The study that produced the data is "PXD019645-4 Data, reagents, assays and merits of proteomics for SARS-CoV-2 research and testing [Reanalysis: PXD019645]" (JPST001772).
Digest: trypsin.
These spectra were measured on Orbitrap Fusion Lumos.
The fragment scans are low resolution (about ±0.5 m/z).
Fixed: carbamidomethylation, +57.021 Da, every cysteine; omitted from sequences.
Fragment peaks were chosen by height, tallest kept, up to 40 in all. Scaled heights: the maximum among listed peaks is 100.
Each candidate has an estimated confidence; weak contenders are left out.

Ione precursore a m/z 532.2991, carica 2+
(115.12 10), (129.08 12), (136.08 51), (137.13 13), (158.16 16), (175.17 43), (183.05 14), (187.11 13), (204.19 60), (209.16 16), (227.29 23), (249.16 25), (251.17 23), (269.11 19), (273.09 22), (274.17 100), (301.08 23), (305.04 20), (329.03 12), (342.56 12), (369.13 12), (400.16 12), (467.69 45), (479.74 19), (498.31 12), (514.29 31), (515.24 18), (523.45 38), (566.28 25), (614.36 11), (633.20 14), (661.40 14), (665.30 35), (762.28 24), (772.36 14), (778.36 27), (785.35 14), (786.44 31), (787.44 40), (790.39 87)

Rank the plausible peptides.
ERLVYEVR
Probability: 0.99

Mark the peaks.
175.17 is y1, 274.17 is y2, 566.28 is y4, 665.30 is y5, 778.36 is y6, 467.69 is y7++, 498.31 is b4, 661.40 is b5, 790.39 is b6, 158.16 is y1-NH3, 269.11 is b2-NH3, 772.36 is b6-H2O, 523.45 is parent-H2O++, 136.08 is imm Y

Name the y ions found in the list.
y1, y2, y4, y5, y6 and y7.